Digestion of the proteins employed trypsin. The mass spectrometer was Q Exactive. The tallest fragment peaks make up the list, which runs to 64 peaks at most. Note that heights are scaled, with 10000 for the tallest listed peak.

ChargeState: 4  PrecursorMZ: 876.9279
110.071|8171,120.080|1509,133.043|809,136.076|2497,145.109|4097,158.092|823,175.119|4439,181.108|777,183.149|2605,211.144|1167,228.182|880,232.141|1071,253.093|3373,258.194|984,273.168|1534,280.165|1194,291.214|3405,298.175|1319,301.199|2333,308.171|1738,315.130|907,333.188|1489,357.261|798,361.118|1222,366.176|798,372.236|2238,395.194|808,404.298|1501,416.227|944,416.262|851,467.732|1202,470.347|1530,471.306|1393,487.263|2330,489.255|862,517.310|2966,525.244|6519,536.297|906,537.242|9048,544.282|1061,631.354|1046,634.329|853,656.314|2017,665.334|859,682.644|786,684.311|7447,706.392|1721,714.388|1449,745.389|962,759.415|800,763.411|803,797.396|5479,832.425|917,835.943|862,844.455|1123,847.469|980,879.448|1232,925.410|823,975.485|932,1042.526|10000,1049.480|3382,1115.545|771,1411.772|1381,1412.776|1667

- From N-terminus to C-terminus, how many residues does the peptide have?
  Residues: 28.

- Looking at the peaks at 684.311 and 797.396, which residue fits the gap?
  Here the gap is 113.085, a match for leucine or isoleucine (L/I) with its residue mass of 113.084.

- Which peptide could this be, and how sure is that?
  [iTRAQ4plex]-YNDFLHDPLSLC[Carbamidomethyl]EAC[Carbamidomethyl]NPK[iTRAQ4plex]PNAENAISAR
Reliability: 0.99
Could also be: nothing close

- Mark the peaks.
  * 110.071 = Imm-H
* 120.080 = Imm-F
* 133.043 = Imm-C(cam)
* 136.076 = Imm-Y
* 145.109 = intact tag
* 158.092 = y1-NH3
* 175.119 = y1
* 183.149 = internal PL-CO
* 211.144 = internal PL
* 253.093 = internal HD
* 280.165 = internal PLS-H2O
* 298.175 = internal PLS
* 308.171 = b1
* 315.130 = internal NAE
* 333.188 = y3
* 361.118 = internal C[Carbamidomethyl]EA
* 366.176 = internal LHD
* 467.732 = b6++
* 517.310 = y5
* 525.244 = b7++
* 537.242 = b3
* 631.354 = y6
* 656.314 = a4
* 684.311 = b4
* 706.392 = y12++
* 763.411 = y13++
* 797.396 = b5
* 1042.526 = y10
* 1049.480 = b7
* 1411.772 = y12
* 1412.776 = y12 isotope